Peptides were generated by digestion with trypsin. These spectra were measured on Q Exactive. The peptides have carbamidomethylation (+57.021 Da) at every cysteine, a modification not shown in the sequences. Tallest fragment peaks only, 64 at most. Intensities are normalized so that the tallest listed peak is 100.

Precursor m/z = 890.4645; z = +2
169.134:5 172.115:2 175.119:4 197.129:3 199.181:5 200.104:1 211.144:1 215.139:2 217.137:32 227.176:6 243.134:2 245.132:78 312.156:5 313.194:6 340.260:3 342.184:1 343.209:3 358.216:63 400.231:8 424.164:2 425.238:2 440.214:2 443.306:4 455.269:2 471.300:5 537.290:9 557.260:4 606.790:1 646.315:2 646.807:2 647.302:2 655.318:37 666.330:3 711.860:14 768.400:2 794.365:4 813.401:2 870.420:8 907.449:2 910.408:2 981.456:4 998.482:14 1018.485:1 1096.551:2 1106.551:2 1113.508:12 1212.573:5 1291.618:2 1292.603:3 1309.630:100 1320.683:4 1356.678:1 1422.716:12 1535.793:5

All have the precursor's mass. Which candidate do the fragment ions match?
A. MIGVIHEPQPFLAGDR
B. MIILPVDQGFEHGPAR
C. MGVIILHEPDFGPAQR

B, peptide MIILPVDQGFEHGPAR. Matched b and y ions: 4 for A, 21 for B and 1 for C.

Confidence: firm
Fragment ions: 169.134 -> internal-PV-CO, 175.119 -> y1, 197.129 -> internal-PV, 199.181 -> internal-II-CO, 211.144 -> internal-LP, 217.137 -> a2, 227.176 -> internal-II, 245.132 -> b2, 312.156 -> internal-PVD, 340.260 -> internal-IIL, 343.209 -> y3, 358.216 -> b3, 400.231 -> y4, 425.238 -> internal-LPVD, 440.214 -> internal-PVDQ, 443.306 -> a4, 471.300 -> b4, 537.290 -> y5, 557.260 -> y10²⁺, 606.790 -> y11²⁺, 646.315 -> y12-H2O²⁺, 646.807 -> y12-NH3²⁺, 655.318 -> y12²⁺, 666.330 -> y6, 711.860 -> y13²⁺, 768.400 -> y14²⁺, 813.401 -> y7, 870.420 -> y8, 981.456 -> y9-NH3, 998.482 -> y9, 1113.508 -> y10, 1212.573 -> y11, 1291.618 -> y12-H2O, 1292.603 -> y12-NH3, 1309.630 -> y12, 1422.716 -> y13, 1535.793 -> y14